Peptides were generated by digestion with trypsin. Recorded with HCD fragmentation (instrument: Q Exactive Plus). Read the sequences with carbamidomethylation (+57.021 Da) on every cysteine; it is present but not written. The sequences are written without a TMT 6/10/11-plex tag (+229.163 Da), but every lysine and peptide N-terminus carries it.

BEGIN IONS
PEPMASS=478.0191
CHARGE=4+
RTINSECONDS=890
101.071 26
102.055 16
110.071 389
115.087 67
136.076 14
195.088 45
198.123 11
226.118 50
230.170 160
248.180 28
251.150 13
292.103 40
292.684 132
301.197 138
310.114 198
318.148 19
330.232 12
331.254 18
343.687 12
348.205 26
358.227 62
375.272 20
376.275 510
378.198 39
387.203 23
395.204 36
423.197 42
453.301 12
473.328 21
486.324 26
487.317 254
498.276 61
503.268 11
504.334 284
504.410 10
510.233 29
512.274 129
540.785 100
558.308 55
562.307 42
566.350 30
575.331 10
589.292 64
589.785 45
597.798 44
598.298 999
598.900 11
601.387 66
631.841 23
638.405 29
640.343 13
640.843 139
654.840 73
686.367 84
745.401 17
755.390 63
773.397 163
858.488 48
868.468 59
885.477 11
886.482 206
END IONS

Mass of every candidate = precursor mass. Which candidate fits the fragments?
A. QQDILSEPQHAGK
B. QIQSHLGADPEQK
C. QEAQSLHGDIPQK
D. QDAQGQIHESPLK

QEAQSLHGDIPQK, choice C.

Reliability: firm
Peak labels:
101.07  Q immonium
102.06  E immonium
110.07  H immonium
195.09  int. HG
198.12  int. PQ-CO
226.12  int. PQ
230.17  tag ion
251.15  int. LH
292.68  y3-NH3++
301.20  y3++
310.11  int. HGD
330.23  a1+
358.23  b1+
376.28  y1+
395.20  int. SLHG
423.20  int. LHGD
486.32  y2-H2O+
503.27  b7-H2O++
504.33  y2+
512.27  b7++
540.79  b8++
558.31  b3+
589.29  b9-H2O++
589.79  b9-NH3++
598.30  b9++
601.39  y3+
654.84  b10++
686.37  b4+
745.40  a5+
755.39  b5-H2O+
773.40  b5+
858.49  a6+
868.47  b6-H2O+
886.48  b6+